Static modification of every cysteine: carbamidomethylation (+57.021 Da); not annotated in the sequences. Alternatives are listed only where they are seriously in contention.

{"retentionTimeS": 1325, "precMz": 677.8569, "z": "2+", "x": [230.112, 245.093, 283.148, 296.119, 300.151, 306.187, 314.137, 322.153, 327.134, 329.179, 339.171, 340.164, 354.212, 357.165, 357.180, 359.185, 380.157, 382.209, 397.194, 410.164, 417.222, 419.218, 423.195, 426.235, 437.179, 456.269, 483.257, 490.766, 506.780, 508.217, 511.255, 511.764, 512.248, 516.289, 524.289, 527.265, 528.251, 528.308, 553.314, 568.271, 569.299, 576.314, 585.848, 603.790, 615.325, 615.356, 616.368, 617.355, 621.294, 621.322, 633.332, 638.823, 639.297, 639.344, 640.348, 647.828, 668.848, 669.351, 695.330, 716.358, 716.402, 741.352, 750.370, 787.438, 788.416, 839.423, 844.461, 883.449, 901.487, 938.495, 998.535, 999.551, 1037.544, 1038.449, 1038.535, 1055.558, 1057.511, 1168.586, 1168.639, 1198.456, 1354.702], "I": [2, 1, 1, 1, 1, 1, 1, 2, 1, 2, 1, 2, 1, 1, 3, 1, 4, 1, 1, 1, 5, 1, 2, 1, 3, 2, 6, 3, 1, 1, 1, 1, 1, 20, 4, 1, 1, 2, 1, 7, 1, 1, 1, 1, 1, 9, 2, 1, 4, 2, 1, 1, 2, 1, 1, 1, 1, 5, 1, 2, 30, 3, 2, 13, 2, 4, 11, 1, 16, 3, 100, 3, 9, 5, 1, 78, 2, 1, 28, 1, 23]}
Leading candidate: ADIGPGGATVVNQR
How sure: 99%
Chemical formula: C56H95N19O20; Calculated mass: 1353.7001 Da; Precursor error: -0.6 ppm; Matched intensity: 82%; Bonds covered: 10 of 13; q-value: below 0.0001
Peak assignments:
y3+ 417.22
y4+ 516.29
y5+ 615.36
y6+ 716.40
y7+ 787.44
y8+ 844.46
y9+ 901.49
y10+ 998.54
y11+ 1055.56
y12+ 1168.64
b3+ 300.15
b4+ 357.18
b6+ 511.26
b7+ 568.27
b10+ 839.42
b11+ 938.50
y10-H2O++ 490.77
y11-H2O+ 1037.54
y11-NH3+ 1038.54
y12-NH3++ 576.31
y13-H2O++ 633.33
b4-H2O+ 339.17
b8-H2O+ 621.29
a4+ 329.18
a6+ 483.26
p-H2O++ 668.85
p-NH3++ 669.35
p+ 1354.70
internal GAT 230.11

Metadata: The specimen is from Caulobacter vibrioides NA1000. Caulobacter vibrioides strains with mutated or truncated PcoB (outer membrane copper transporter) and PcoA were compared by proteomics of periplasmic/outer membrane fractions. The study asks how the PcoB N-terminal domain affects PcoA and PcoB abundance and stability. Experimental condition: strain: NA1000; medium: PYE. Digest: trypsin. Instrument | timsTOF Pro.